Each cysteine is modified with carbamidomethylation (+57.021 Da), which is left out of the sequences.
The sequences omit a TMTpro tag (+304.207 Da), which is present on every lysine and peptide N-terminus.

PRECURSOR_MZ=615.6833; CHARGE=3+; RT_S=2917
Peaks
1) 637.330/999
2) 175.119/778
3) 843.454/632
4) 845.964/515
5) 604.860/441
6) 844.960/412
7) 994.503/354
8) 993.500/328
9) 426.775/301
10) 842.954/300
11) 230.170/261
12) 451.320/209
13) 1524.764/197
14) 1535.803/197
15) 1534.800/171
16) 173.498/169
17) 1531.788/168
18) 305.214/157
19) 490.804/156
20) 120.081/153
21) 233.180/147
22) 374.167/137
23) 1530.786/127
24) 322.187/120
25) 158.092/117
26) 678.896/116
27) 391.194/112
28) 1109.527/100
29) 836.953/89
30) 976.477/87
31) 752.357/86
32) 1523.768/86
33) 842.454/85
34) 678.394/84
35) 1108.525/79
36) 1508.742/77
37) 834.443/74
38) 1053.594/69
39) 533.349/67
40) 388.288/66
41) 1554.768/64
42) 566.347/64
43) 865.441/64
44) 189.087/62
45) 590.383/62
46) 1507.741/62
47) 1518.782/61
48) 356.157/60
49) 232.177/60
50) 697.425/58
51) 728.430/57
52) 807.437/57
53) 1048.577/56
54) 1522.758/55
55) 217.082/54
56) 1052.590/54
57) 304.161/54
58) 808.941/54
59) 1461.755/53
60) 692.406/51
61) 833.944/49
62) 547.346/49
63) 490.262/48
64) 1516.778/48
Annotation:
175.119	y1+ +R
304.161	y2+ +E
391.194	y3+ +S
490.262	y4+ +V
637.330	y5+ +F
752.357	y6+ +D
865.441	y7+ +L
993.500	y8+ +Q
1108.525	y9+ +D
426.775	b2++ +KD
490.804	b3++ +Q
547.346	b4++ +L
604.860	b5++ +D
678.394	b6++ +F
158.092	y1-NH3+
374.167	y3-NH3+
976.477	y8-NH3+
189.087	SE-CO internal
217.082	SE internal
120.081	imm(F)
305.214	cleaved tag
678.896	b6++ 13C
994.503	y8+ 13C
1109.527	y9+ 13C
Rank 1: KDQLDFVSER [99%]
Theoretical neutral mass: 1844.0289 Da
Mass error: -0.5 ppm
Bonds covered: 9 of 9
From protein: Dmx-like 2 (Dmxl2, F1M3W5)
Protein's organism: Rattus norvegicus
Measured neutral mass: 1844.028 Da
Order taken from the database: none

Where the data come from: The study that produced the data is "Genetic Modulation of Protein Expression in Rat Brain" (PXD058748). The sample comes from Rattus norvegicus. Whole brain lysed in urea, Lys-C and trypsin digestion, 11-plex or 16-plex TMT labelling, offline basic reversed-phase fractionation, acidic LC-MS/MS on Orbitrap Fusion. The sample: material: whole brain. Peptides were produced with trypsin as the protease. Instrument = Orbitrap Fusion; fragmentation = HCD.